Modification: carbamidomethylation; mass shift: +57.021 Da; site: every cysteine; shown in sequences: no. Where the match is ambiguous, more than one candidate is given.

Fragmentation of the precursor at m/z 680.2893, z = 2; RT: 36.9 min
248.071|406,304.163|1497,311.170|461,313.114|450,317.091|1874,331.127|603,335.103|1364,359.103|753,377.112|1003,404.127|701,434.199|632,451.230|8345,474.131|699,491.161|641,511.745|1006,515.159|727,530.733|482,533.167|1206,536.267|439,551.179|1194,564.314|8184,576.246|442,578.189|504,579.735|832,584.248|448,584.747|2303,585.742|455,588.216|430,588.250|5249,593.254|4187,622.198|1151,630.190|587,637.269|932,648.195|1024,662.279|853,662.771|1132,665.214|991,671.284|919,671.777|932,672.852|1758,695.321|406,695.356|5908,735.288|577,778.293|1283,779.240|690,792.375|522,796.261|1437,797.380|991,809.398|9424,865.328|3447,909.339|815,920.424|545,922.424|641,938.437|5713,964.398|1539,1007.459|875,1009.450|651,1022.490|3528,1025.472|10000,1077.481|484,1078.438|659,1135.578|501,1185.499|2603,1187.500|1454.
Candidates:
#1 SSCSENMLFER (99%)
Molecular formula: C54H86N16O21S2 | Share of listed intensity explained: 69% | Cleavages seen: 8 of 10 | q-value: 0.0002 | Specificity: one end was not made by the enzyme
Fragment ions: [(304.163, "y2"), (451.230, "y3"), (564.314, "y4"), (695.356, "y5"), (809.398, "y6"), (938.437, "y7"), (1025.472, "y8"), (1185.499, "y9"), (593.254, "y9²⁺"), (335.103, "b3"), (551.179, "b5"), (665.214, "b6"), (796.261, "b7"), (909.339, "b8"), (434.199, "y3-NH3"), (792.375, "y6-NH3"), (920.424, "y7-H2O"), (1007.459, "y8-H2O"), (584.248, "y9-H2O²⁺"), (584.747, "y9-NH3²⁺"), (317.091, "b3-H2O"), (404.127, "b4-H2O"), (533.167, "b5-H2O"), (648.195, "b6-NH3"), (779.240, "b7-NH3"), (671.284, "p-H2O²⁺"), (671.777, "p-NH3²⁺"), (248.071, "internal SC"), (313.114, "internal SEN-H2O"), (331.127, "internal SEN"), (359.103, "internal CSE-H2O"), (377.112, "internal CSE")]

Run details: The sample originates from Adineta vaga. Experimental condition: material: whole animal soluble protein extract. Proteolysis was carried out with trypsin. The measurements were made on timsTOF Pro.